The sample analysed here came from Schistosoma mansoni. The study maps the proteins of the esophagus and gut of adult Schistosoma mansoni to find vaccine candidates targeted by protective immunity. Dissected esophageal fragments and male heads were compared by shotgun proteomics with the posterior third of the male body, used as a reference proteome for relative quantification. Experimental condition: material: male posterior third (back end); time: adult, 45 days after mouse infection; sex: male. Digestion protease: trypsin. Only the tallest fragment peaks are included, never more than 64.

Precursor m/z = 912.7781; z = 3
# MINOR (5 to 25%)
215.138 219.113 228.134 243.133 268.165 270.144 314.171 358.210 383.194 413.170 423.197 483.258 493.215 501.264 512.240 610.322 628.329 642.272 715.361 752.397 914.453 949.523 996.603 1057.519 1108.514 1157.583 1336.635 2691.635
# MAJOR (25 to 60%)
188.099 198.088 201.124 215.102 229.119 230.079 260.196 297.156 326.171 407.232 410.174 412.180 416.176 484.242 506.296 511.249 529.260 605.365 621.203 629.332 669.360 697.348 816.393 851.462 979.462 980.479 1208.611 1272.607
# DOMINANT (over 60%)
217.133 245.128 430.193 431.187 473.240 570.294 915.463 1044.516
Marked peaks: 430.193 is b4, 915.463 is y7-64, 473.240 is int(DPFI), 570.294 is y4, 669.360 is y5, 297.156 is b3-18, 198.088 is b2-18, 529.260 is b5, 605.365 is y5-64, 1272.607 is y10-64, 511.249 is b5-18, 816.393 is y6, 416.176 is int(SVND), 407.232 is y3, 260.196 is y2, 979.462 is y7, 506.296 is y4-64, 412.180 is b4-18, 410.174 is int(YM(ox)V), 697.348 is b7-18, 1157.583 is y9-64, 314.171 is int(VDV), 501.264 is a5, 413.170 is b4-17, 358.210 is int(PFI), 610.322 is b6-18, 752.397 is y6-64, 628.329 is b6, 715.361 is b7, 512.240 is b5-17
Interpretation: NTVDVVSVNDPFIDLEYM(ox)VYM(ox)IK, secure, 99%
PTMs: oxidation on M18 and oxidation on M21
Share of listed intensity explained: 51%
Backbone bonds with an ion: 10 of 22
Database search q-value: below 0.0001
Measured neutral mass: 2735.312 Da
Order not shown by the fragments: N1-D4, V8-E16, I22-K23